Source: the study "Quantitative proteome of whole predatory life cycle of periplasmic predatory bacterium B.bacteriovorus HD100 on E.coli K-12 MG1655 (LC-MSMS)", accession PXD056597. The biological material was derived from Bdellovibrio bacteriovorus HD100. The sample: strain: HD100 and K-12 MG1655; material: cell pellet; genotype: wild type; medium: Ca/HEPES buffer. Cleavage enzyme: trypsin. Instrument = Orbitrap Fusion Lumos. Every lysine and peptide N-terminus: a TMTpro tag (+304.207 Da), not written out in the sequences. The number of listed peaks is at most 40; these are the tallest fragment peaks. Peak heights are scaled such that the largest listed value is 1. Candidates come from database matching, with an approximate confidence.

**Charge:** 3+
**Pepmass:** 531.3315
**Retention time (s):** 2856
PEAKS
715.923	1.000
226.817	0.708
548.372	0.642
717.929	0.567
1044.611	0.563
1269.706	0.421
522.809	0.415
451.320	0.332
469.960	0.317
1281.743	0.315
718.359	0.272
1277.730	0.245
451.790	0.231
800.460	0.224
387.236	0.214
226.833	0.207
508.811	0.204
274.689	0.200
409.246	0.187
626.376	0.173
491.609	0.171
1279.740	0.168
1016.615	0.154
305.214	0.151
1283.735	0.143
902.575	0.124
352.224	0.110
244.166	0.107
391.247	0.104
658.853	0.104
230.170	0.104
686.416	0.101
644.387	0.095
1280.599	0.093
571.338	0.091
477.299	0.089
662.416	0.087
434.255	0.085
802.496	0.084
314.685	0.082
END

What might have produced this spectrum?
RIENLNPK, 0.99

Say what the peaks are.
274.69 (y2^2+) | 305.21 (cleaved tag) | 352.22 (b3^2+) | 409.25 (b4^2+) | 451.32 (y1) | 522.81 (b6^2+) | 548.37 (y2) | 571.34 (b7^2+) | 662.42 (y3) | 686.42 (b3-NH3) | 800.46 (b4-NH3) | 1016.62 (a6) | 1044.61 (b6)

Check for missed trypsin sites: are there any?
Cleavage was missed after R1, for a total of 1.

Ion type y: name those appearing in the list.
y1, y2 and y3.

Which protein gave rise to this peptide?
Glutamyl-tRNA(Gln) amidotransferase subunit A (gatA, Q6MRL7), residues 32 to 39.